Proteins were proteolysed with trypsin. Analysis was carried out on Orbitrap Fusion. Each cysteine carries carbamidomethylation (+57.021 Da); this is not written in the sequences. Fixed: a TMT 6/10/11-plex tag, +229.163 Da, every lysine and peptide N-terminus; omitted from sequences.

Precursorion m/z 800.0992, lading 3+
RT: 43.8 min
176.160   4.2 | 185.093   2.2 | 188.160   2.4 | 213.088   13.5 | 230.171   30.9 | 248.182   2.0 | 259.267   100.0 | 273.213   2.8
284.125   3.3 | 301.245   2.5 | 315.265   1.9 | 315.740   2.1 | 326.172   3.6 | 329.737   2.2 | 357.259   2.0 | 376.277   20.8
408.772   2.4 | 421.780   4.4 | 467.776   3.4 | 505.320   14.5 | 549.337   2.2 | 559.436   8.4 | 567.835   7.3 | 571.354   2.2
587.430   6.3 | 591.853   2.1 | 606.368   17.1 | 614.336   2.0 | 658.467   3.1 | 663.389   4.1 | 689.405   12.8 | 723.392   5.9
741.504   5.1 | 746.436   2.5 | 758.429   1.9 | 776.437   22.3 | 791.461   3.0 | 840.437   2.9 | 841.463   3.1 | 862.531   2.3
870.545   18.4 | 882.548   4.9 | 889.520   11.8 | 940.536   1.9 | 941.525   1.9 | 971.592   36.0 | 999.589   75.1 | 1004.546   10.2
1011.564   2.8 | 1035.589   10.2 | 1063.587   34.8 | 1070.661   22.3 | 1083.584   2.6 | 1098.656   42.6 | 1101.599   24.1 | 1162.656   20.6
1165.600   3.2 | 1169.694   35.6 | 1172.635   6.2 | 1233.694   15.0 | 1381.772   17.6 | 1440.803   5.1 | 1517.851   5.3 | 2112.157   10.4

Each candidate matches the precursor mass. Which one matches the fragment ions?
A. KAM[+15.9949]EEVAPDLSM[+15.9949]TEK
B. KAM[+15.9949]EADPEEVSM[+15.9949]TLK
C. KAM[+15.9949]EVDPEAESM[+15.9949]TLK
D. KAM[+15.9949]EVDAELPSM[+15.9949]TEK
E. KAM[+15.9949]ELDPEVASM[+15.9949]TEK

The peptide is KAM[+15.9949]EEVAPDLSM[+15.9949]TEK (A). For the b and y ions, the match counts are 13 for A, 5 for B, 6 for C, 8 for D and 9 for E.

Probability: 99%
Ions assigned: 376.28 -> y1, 505.32 -> y2, 606.37 -> y3, 840.44 -> y5, 1165.60 -> y8, 587.43 -> b1, 658.47 -> b2, 329.74 -> b2^2+, 467.78 -> b4^2+, 1063.59 -> b5, 1162.66 -> b6, 1233.69 -> b7, 723.39 -> b9^2+, 689.41 -> y4-64, 776.44 -> y5-64, 889.52 -> y6-64, 1004.55 -> y7-64, 1101.60 -> y8-64, 1172.64 -> y9-64, 741.50 -> b3-64, 870.55 -> b4-64, 999.59 -> b5-64, 1098.66 -> b6-64, 1169.69 -> b7-64, 1381.77 -> b9-64, 559.44 -> a1, 1035.59 -> a5, 284.13 -> int APD, 326.17 -> int PDL, 230.17 -> cleaved tag